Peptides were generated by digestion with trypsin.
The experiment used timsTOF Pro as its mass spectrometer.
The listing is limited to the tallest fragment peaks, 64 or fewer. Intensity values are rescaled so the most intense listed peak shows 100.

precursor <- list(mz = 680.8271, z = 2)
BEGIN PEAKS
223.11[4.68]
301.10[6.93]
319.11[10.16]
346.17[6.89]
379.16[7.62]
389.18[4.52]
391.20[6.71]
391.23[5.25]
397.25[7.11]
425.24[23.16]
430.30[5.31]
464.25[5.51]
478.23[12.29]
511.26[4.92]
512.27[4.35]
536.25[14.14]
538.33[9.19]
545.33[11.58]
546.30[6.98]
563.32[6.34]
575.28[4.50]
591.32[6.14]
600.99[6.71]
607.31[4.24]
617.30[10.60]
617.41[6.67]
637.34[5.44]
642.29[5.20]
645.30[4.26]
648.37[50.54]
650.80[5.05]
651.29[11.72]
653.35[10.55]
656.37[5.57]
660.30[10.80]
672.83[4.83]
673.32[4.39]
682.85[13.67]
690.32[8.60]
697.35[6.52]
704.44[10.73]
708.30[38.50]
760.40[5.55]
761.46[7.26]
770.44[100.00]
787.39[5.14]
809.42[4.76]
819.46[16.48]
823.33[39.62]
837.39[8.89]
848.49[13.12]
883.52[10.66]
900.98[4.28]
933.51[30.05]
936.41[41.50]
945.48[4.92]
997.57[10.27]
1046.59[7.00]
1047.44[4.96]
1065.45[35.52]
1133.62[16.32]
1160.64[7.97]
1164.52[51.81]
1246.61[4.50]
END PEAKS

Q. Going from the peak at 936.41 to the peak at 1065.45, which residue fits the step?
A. It works out to 129.04, which fits glutamate (E) (residue mass 129.04).

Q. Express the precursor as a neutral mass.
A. The m/z less the proton mass (1.00728), all multiplied by 2, is 1359.640 Da.

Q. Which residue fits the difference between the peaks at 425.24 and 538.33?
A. The peaks are 113.09 apart, matching leucine or isoleucine (L/I) with residue mass 113.08.

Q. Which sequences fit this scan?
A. PVVELDGDEMTR - almost certain

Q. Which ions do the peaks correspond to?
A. y10 = 1164.52; y8 = 936.41; y7 = 823.33; y6 = 708.30; y9 = 1065.45; b4 = 425.24; y4 = 536.25; b6 = 653.35; b5 = 538.33; a4 = 397.25; y9-H2O = 1047.44

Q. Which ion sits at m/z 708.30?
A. m/z 708.30: y6, the last 6 residues (GDEMTR), charge 1+.

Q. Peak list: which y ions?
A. y4, y6, y7, y8, y9 and y10.